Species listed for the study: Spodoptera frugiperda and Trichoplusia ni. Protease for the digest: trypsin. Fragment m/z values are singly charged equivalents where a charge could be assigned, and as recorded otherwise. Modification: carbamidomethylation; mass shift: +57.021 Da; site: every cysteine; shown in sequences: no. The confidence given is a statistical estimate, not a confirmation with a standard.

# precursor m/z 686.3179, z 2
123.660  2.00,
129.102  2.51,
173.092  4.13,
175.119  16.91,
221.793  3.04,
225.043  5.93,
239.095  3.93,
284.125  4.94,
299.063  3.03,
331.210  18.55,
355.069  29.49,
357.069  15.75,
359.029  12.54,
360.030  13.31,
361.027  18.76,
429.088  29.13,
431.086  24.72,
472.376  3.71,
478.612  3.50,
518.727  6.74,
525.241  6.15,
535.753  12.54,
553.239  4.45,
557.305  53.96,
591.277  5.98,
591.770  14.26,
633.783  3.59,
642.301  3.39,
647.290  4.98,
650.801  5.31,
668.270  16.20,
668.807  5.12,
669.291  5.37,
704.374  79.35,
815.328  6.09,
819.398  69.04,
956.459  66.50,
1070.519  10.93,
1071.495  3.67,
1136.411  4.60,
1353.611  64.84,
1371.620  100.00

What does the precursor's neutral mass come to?
1370.621 Da, from (m/z − 1.00728) × 2.

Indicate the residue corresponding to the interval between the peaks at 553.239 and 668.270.
The gap comes to 115.031. The residue that fits is aspartate (D), residue mass 115.027.

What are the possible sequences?
- ATENHDFPEGVR [99%]

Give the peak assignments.
173.092,b(2)
175.119,y(1)
284.125,b(3)-H2O
331.210,y(3)
525.241,a(5)
535.753,y(9) 2+
553.239,b(5)
557.305,y(5)
591.277,y(10)-H2O 2+
591.770,y(10)-NH3 2+
650.801,y(11) 2+
668.270,b(6)
704.374,y(6)
815.328,b(7)
819.398,y(7)
956.459,y(8)